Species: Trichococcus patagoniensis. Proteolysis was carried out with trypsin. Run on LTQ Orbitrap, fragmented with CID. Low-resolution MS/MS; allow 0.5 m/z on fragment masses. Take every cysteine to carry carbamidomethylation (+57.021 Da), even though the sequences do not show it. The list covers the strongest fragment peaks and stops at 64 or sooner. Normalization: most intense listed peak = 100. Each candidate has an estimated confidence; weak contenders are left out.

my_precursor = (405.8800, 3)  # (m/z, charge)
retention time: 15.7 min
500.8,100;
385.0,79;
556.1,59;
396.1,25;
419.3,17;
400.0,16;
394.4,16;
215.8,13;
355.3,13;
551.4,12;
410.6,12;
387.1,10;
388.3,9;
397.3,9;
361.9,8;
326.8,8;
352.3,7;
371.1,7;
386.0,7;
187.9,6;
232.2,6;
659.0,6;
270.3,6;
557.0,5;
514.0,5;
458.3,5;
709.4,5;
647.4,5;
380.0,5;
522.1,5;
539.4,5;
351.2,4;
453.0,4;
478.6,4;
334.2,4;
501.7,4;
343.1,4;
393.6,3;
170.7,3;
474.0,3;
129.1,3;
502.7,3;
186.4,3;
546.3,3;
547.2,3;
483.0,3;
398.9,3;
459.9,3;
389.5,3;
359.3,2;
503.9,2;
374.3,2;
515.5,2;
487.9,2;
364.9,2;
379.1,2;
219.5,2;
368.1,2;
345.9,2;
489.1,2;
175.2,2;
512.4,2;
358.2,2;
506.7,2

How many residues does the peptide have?
Residue count: 10.

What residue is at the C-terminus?
R (arginine).

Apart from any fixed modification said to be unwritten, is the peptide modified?
Negative.

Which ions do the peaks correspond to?
175.2 (y1); 326.8 (y5(2+)); 351.2 (a3); 355.3 (y6(2+)); 379.1 (b3); 400.0 (precursor-18(3+)); 419.3 (y7(2+)); 500.8 (y8(2+)); 539.4 (y4); 551.4 (y9(2+)); 709.4 (y6)

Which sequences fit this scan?
NTYQGIHNIR
Reliability: 0.99

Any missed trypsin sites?
Missed cleavages: none.

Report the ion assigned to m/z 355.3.
The signal at m/z 355.3 is annotated y6(2+): the last 6 residues (GIHNIR), charge 2+.